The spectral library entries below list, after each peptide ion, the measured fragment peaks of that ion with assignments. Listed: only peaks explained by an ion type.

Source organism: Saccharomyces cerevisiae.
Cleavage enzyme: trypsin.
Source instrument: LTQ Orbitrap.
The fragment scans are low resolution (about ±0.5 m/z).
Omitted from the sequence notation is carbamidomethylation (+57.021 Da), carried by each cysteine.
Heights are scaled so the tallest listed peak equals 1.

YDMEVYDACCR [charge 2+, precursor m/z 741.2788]
MZ: 335.19 | abundance: 0.03 | label: y2
MZ: 495.39 | abundance: 0.14 | label: y3
MZ: 511.18 | abundance: 0.02 | label: a4
MZ: 521.28 | abundance: 0.03 | label: b4-H2O
MZ: 539.15 | abundance: 0.09 | label: b4
MZ: 566.34 | abundance: 0.18 | label: y4
MZ: 602.21 | abundance: 0.10 | label: y9²⁺
MZ: 610.35 | abundance: 0.03 | label: a5
MZ: 620.26 | abundance: 0.04 | label: b5-H2O
MZ: 638.18 | abundance: 0.27 | label: b5
MZ: 681.27 | abundance: 0.35 | label: y5
MZ: 732.24 | abundance: 0.23 | label: precursor-H2O²⁺
MZ: 801.24 | abundance: 0.11 | label: b6
MZ: 844.34 | abundance: 1.00 | label: y6
MZ: 916.36 | abundance: 0.06 | label: b7
MZ: 943.40 | abundance: 0.30 | label: y7
MZ: 944.46 | abundance: 0.03 | label: y7 M+1
MZ: 969.28 | abundance: 0.03 | label: b8-H2O
MZ: 987.24 | abundance: 0.07 | label: b8
MZ: 1072.47 | abundance: 0.12 | label: y8
MZ: 1147.44 | abundance: 0.03 | label: b9
MZ: 1203.58 | abundance: 0.04 | label: y9
MZ: 1307.34 | abundance: 0.03 | label: b10
Confidence: 99%

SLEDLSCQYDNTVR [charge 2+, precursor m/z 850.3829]
MZ: 472.40 | abundance: 0.21 | label: y4-NH3
MZ: 489.36 | abundance: 0.46 | label: y4
MZ: 558.34 | abundance: 0.18 | label: b5
MZ: 604.36 | abundance: 0.39 | label: y5
MZ: 605.39 | abundance: 0.15 | label: y5 M+1
MZ: 645.31 | abundance: 0.10 | label: b6
MZ: 750.49 | abundance: 0.20 | label: y12²⁺ or y6-NH3
MZ: 767.45 | abundance: 0.45 | label: y6
MZ: 895.56 | abundance: 0.30 | label: y7
MZ: 1055.46 | abundance: 0.45 | label: y8
MZ: 1096.42 | abundance: 0.28 | label: b9
MZ: 1124.56 | abundance: 0.14 | label: y9-H2O
MZ: 1142.59 | abundance: 1.00 | label: y9
MZ: 1211.55 | abundance: 0.14 | label: b10
MZ: 1238.61 | abundance: 0.11 | label: y10-NH3
MZ: 1255.52 | abundance: 0.17 | label: y10
Confidence: 99%